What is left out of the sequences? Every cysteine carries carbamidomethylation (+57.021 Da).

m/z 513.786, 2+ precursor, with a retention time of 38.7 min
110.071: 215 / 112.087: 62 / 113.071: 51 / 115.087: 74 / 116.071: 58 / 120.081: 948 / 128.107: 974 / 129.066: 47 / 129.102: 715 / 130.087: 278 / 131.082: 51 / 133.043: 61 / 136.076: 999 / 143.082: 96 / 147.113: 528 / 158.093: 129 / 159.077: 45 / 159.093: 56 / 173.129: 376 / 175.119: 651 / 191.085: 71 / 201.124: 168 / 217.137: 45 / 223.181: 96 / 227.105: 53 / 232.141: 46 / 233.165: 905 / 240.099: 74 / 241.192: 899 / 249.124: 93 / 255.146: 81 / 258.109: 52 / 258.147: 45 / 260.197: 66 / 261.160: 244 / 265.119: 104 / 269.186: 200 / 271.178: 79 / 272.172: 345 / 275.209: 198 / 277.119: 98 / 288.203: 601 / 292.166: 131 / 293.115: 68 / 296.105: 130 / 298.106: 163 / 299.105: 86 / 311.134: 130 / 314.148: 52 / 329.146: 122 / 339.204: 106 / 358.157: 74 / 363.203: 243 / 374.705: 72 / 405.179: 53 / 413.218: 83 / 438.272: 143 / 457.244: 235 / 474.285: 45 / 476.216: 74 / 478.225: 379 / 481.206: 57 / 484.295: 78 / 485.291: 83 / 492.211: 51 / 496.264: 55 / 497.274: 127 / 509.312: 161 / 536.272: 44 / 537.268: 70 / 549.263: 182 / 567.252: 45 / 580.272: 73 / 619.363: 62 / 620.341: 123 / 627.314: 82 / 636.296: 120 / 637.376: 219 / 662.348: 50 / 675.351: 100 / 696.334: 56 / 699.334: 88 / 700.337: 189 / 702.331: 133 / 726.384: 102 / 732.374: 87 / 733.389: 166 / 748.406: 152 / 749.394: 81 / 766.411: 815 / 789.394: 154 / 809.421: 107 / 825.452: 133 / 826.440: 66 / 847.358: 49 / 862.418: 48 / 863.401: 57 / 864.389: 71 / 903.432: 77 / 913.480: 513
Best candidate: LFEQAYKK (prob. 99%)
Monoisotopic mass: 1025.5546 Da
Explained intensity: 42%
Cleavages seen: 6 of 7
Protein: Heat shock protein 70-5 (101742213, I6XKQ0)
Precursor neutral mass: 1025.557 Da
Ion assignments: imm. F (120.081); y1-H2O (129.102); y1-NH3 (130.087); imm. Y (136.076); y1 (147.113); a2 (233.165); b2 (261.160); y2 (275.209); internal EQA-H2O (311.134); internal EQA (329.146); internal AYK (363.203); y6-H2O(2+) (374.705); internal FEQ (405.179); y3 (438.272); y7(2+) (457.244); internal FEQA (476.216); internal EQAY (492.211); y4 (509.312); y5-NH3 (620.341); y6-H2O (748.406); y6 (766.411); y7 (913.480)

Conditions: Sample origin: Bombyx mori. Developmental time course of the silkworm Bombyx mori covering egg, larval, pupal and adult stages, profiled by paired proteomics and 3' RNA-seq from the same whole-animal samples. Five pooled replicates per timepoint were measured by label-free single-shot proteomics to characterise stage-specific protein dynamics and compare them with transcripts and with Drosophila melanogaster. Conditions of this sample: material: whole animal; time: pupa, day 3 post-pupation; stage: pupa. The enzyme used for digestion was trypsin. The instrument was Orbitrap Exploris 480, and the fragmentation method was HCD.